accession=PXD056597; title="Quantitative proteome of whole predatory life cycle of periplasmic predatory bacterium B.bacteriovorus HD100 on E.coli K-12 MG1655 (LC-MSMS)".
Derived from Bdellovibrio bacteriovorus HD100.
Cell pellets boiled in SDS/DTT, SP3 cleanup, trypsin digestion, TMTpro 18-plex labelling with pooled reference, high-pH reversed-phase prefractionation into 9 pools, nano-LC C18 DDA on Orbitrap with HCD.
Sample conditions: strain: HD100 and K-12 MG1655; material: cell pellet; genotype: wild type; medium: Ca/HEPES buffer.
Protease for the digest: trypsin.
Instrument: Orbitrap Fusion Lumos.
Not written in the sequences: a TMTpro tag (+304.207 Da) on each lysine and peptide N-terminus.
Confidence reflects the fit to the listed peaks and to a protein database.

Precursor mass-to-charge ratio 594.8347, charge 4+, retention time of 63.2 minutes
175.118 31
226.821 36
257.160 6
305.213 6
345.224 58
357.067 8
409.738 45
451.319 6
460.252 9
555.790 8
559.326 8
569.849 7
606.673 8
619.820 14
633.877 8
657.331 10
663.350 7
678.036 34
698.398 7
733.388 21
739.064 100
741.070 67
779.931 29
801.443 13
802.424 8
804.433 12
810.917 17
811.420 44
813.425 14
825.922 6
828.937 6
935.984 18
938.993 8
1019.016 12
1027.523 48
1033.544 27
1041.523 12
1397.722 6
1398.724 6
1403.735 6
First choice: LREDYEQFKVDAVR - 0.99
Formula: C94[13C]14H172N24[15N]4O31; Theoretical neutral mass: 2375.3094 Da; Intensity explained: 36%; Bonds covered: 8 of 13; Species: Bdellovibrio bacteriovorus; Precursor neutral mass: 2375.310 Da
Annotation: y1+ = 175.118; y2-NH3+ = 257.160; tag ion = 305.213; y3+ = 345.224; b4++ = 409.738; y4+ = 460.252; b6++ = 555.790; y7++ = 569.849; b9+++ = 606.673; b7++ = 619.820; y8++ = 633.877; b11+++ = 678.036; y9++ = 698.398; y10++ = 779.931; b4-NH3+ = 801.443; y11-NH3++ = 828.937